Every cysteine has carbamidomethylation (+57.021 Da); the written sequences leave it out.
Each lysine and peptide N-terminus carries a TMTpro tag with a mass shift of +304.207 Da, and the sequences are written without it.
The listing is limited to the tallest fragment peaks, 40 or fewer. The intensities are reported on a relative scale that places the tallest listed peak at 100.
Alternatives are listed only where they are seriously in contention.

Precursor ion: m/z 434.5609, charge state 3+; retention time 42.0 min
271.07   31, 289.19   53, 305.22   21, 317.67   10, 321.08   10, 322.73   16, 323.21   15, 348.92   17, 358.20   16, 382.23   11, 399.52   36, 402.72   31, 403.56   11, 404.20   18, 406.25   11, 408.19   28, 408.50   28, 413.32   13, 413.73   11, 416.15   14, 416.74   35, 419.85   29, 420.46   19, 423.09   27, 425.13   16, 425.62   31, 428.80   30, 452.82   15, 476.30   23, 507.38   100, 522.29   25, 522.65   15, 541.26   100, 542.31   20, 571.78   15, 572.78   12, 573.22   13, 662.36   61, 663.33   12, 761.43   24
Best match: GNWVHDNR
Match confidence: 0.99
Other possibilities: none in contention
PTMs: only the fixed ones | Theoretical neutral mass: 1300.6597 Da | Intensity explained: 47% | Bonds covered: 5 of 7 | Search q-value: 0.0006 | Protein: Lipoprotein (KY5_0159c, A0A291Q0Z9) | Protein positions: 253-260 | Organism: Streptomyces formicae | Measured neutral mass: 1300.661 Da | Order not shown by the fragments: G1-N2, N7-R8
What each peak is: 271.07 y4 2+ or y2-H2O; 289.19 y2; 404.20 y3; 413.73 y6 2+; 428.80 precursor-H2O 3+; 476.30 b2; 507.38 b6 2+; 541.26 y4; 542.31 y4 isotope; 662.36 b3; 663.33 b3 isotope; 761.43 b4

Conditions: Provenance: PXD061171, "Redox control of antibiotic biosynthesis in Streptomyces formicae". Taxon: Streptomyces formicae. The sample: material: whole-cell biomass; medium: SFM agar; time: 5 days growth. The proteins underwent trypsin digestion. Instrument: Orbitrap Eclipse; fragmentation: CID. Fragment m/z values are accurate only to about 0.5.